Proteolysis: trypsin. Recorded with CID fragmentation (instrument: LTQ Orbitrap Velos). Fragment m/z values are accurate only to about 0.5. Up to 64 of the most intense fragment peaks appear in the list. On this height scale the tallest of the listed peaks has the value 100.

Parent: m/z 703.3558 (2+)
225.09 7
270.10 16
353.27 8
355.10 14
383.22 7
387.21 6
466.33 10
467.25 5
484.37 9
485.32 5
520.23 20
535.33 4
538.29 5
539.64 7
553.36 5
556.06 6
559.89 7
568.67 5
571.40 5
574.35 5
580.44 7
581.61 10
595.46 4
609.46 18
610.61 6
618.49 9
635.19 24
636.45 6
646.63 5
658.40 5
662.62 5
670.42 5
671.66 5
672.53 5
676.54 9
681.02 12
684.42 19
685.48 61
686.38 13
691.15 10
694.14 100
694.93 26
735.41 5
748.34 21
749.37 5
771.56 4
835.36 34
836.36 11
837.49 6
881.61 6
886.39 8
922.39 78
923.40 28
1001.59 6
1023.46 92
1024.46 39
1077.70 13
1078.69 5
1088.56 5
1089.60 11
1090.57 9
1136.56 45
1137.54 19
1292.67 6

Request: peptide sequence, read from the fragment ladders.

From precursor m/z 703.3558 and charge 2+, the neutral mass comes to 1404.697 Da.

y series, read from the C-terminus, beginning at water plus a proton (19.018):
y(n) 520.23: +501.21 = an open gap
y(n) 635.19: +114.96 = D
y(n) 748.34: +113.15 = L/I
y(n) 835.36: +87.02 = S
y(n) 922.39: +87.03 = S
y(n) 1023.46: +101.07 = T
y(n) 1136.56: +113.10 = L/I
y(n) 1292.67: +156.11 = a gap consistent with R, or G + V
MH+ minus the last y ion: 113.03 = L/I

b ladder (N-terminus first), start = proton (1.007):
b(n) 270.10: +269.09 = a gap consistent with L/I + R
b(n) 383.22: +113.12 = L/I
b(n) 484.37: +101.15 = T
b(n) 571.40: +87.03 = S
b(n) 658.40: +87.00 = S
b(n) 771.56: +113.16 = L/I
b(n) 886.39: +114.83 = D
b(n) 1001.59: +115.20 = D
From the end of the b ladder to the whole peptide (MH+, less water): 386.10 = an open gap

Together the steps give L[156.11]LTSSLDD[386.10], with each open stretch written as its mass. Each L may be isoleucine.

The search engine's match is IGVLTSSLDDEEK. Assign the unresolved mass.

Gap 156.11 -> GV (156.090)
Gap 386.10 -> EEK (386.180)
Total: 1404.698 Da calculated, 1404.697 Da from the precursor.

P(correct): 0.99
Identified fragments:
mz,ion
270.10,b3
383.22,b4
387.21,y3-H2O
466.33,b5-H2O
484.37,b5
520.23,y4
553.36,b6-H2O
568.67,y10++
571.40,b6
609.46,y11-H2O++
618.49,y11++
635.19,y5
658.40,b7
694.14,precursor-H2O++
748.34,y6
749.37,y6 M+1
771.56,b8
835.36,y7
836.36,y7 M+1
886.39,b9
922.39,y8
923.40,y8 M+1
1001.59,b10
1023.46,y9
1024.46,y9 M+1
1136.56,y10
1137.54,y10 M+1
1292.67,y12